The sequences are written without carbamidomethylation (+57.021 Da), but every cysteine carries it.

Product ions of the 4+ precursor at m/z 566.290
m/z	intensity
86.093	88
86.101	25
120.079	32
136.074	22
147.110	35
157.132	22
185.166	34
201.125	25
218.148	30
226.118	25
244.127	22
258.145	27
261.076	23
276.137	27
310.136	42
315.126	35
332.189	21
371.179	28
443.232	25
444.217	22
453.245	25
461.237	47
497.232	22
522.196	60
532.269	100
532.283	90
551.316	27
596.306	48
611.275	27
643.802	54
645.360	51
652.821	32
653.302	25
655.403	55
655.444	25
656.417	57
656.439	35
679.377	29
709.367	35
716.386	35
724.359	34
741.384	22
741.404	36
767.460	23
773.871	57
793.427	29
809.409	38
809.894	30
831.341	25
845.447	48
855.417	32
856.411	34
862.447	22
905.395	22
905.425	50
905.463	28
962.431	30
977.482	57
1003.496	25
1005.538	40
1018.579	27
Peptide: IVDKPGDHDPETLEAIAENAK, firm
PTMs: none; Chemical formula: C97H156N26O36; Share of listed intensity explained: 36%; Cleavages seen: 12 of 20; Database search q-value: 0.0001; Order not fixed by the main ion series: I1-P5, G6-H8, P10-T12
Peaks accounted for:
ion	m/z
y1	147.110
y2	218.148
y3	332.189
y4	461.237
y5	532.269
y6	645.360
y7	716.386
y8	845.447
y16^2+	855.417
b8	862.447
b9	977.482
b12^2+	652.821
b14^2+	773.871
y2-NH3	201.125
y4-H2O	443.232
y4-NH3	444.217
b12-H2O^2+	643.802
a2	185.166
internal-PGDHD	522.196

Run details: Species sampled: Homo sapiens. Experimental condition: material: induced pluripotent stem cells; strain: 32R1-P32. Digestion enzyme: trypsin. Data acquired on TripleTOF 5600.